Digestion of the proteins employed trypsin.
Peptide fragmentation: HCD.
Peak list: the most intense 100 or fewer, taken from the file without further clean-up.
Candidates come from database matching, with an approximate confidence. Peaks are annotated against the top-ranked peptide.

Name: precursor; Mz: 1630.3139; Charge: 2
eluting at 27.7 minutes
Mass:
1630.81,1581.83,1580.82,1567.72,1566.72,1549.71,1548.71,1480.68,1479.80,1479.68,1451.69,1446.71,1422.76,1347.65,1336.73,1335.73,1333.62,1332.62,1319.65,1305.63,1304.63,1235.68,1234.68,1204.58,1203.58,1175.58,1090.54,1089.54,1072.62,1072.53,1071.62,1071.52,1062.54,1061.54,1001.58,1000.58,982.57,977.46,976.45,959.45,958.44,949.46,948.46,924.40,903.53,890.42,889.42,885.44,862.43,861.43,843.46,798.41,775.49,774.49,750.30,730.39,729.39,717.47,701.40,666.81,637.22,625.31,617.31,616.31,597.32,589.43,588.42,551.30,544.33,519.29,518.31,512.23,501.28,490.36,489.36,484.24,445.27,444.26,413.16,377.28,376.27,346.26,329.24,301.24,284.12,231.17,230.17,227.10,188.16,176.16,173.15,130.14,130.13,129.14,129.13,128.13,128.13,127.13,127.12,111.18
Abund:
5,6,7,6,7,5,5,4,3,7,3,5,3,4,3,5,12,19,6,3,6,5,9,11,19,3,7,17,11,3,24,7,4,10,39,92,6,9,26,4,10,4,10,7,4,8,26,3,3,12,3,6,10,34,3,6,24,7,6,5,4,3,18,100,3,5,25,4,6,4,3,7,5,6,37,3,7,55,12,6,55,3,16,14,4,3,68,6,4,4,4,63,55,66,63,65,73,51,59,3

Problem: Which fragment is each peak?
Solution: 376.27 = y(1)+ | 489.36 = y(2)+ | 588.42 = y(3)+ | 717.47 = y(4)+ | 774.49 = y(5)+ | 903.53 = y(6)+ | 1000.58 = y(7)+ | 1071.62 = y(8)+ | 1234.68 = y(9)+ | 1335.73 = y(10)+ | 1422.76 = y(11)+ | 1580.82 = y(13)+ | 329.24 = b(1)+ | 444.26 = b(2)+ | 501.28 = b(3)+ | 616.31 = b(4)+ | 729.39 = b(5)+ | 889.42 = b(6)+ | 976.45 = b(7)+ | 1089.54 = b(8)+ | 1203.58 = b(9)+ | 1332.62 = b(10)+ | 1479.68 = b(11)+ | 1566.72 = b(12)+ | 982.57 = y(7)-H2O+ | 958.44 = b(7)-H2O+ | 1071.52 = b(8)-H2O+ | 1548.71 = b(12)-H2O+ | 301.24 = a(1)+ | 701.40 = a(5)+ | 861.43 = a(6)+ | 948.46 = a(7)+ | 1061.54 = a(8)+ | 1175.58 = a(9)+ | 1304.63 = a(10)+ | 1451.69 = a(11)+ | 227.10 = internal PE | 284.12 = internal PEG | 413.16 = internal PEGE | 512.23 = internal PEGEV | 625.31 = internal PEGEVL | 230.17 = cleaved tag | 127.12 = reporter ion | 127.13 = reporter ion | 128.13 = reporter ion | 128.13 = reporter ion | 129.13 = reporter ion | 129.14 = reporter ion | 130.13 = reporter ion | 130.14 = reporter ion | 231.17 = cleaved tag isotope | 377.28 = y(1)+ isotope | 445.27 = b(2)+ isotope | 490.36 = y(2)+ isotope | 589.43 = y(3)+ isotope | 617.31 = b(4)+ isotope | 730.39 = b(5)+ isotope | 775.49 = y(5)+ isotope | 862.43 = a(6)+ isotope | 890.42 = b(6)+ isotope | 949.46 = a(7)+ isotope | 959.45 = b(7)-H2O+ isotope | 977.46 = b(7)+ isotope | 1001.58 = y(7)+ isotope | 1062.54 = a(8)+ isotope | 1072.53 = b(8)-H2O+ isotope | 1072.62 = y(8)+ isotope | 1090.54 = b(8)+ isotope | 1204.58 = b(9)+ isotope | 1235.68 = y(9)+ isotope | 1305.63 = a(10)+ isotope | 1333.62 = b(10)+ isotope | 1336.73 = y(10)+ isotope | 1480.68 = b(11)+ isotope | 1549.71 = b(12)-H2O+ isotope | 1567.72 = b(12)+ isotope | 1581.83 = y(13)+ isotope

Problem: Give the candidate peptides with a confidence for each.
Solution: [TMT6plex]-VDGDIC[Carbamidomethyl]SLNEFSITGSTYAPEGEVLK[TMT6plex]
Confidence: confident, 99%

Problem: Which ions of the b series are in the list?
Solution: b1, b2, b3, b4, b5, b6, b7, b8, b9, b10, b11 and b12.

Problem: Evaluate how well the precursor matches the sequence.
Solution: Using the theoretical m/z of 1630.3259, one obtains an error of -7.3 ppm.